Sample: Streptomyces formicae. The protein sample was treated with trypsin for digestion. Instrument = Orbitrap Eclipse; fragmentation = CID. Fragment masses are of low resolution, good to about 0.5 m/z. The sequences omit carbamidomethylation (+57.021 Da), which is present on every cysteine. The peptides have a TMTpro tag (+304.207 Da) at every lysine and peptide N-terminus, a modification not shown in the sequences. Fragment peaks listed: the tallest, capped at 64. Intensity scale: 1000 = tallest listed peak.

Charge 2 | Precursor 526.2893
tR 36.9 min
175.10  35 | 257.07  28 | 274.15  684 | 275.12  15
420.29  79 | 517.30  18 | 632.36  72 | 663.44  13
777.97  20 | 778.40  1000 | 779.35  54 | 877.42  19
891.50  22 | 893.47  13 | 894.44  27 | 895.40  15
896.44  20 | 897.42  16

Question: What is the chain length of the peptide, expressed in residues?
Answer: Number of residues: 7.

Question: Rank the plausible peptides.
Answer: DSGVDVR (99%)

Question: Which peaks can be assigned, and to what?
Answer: 175.10: y1; 257.07: y2-17; 274.15: y2; 420.29: b1; 632.36: y6; 663.44: b4; 778.40: b5; 779.35: b5 M+1; 877.42: b6

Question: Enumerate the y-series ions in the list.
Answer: y1, y2 and y6.

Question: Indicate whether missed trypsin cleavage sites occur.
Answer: Zero.